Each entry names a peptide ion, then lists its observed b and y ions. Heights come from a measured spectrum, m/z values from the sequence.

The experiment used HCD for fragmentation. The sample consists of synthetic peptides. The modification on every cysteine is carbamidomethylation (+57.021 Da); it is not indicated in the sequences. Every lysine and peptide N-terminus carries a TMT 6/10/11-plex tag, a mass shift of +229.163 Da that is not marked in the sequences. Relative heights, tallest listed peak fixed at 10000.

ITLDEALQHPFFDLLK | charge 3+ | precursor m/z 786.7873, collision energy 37
<peaks>
[1250.694:600] (b9)
[1245.719:600] (y8)
[1113.635:7002] (b8)
[1108.660:10000] (y7)
[1011.608:2500] (y6)
[1008.554:100] (y15²⁺)
[985.577:5898] (b7)
[935.501:200] (b14²⁺)
[878.959:900] (b13²⁺)
[872.493:9199] (b6)
[864.539:3999] (y5)
[843.974:200] (y12²⁺)
[821.446:200] (b12²⁺)
[801.456:4500] (b5)
[779.453:100] (y11²⁺)
[747.911:400] (b11²⁺)
[717.471:3201] (y4)
[674.377:300] (b10²⁺)
[672.413:3999] (b4)
[625.851:1500] (b9²⁺)
[623.363:600] (y8²⁺)
[602.444:4700] (y3)
[557.386:1200] (b3)
[554.834:1000] (y7²⁺)
[489.360:3601] (y2)
[444.302:900] (b2)
[376.276:4900] (y1)
[343.254:1400] (b1)
</peaks>

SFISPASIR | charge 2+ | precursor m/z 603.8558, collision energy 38
<peaks>
[1032.593:800] (b8)
[919.509:2000] (b7)
[890.509:1500] (y8)
[832.477:1500] (b6)
[761.440:100] (b5)
[743.441:1300] (y7)
[664.387:5498] (b4)
[630.357:2200] (y6)
[577.355:3799] (b3)
[543.325:1899] (y5)
[464.271:4099] (b2)
[446.272:600] (y4)
[375.235:500] (y3)
[372.224:900] (y7²⁺)
[317.202:4500] (b1)
[288.203:1000] (y2)
[175.119:10000] (y1)
</peaks>

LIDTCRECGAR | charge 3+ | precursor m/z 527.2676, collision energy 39
<peaks>
[832.444:200] (b5)
[703.342:1500] (b10²⁺)
[672.413:700] (b4)
[667.823:1500] (b9²⁺)
[639.313:400] (b8²⁺)
[619.274:800] (y10²⁺)
[592.251:1600] (y5)
[571.365:5698] (b3)
[562.732:300] (y9²⁺)
[559.297:400] (b7²⁺)
[505.219:10000] (y8²⁺)
[494.776:500] (b6²⁺)
[463.208:1700] (y4)
[456.338:1200] (b2)
[454.695:300] (y7²⁺)
[374.680:200] (y6²⁺)
[343.254:1700] (b1)
[303.178:800] (y3)
[246.156:200] (y2)
[175.119:2400] (y1)
</peaks>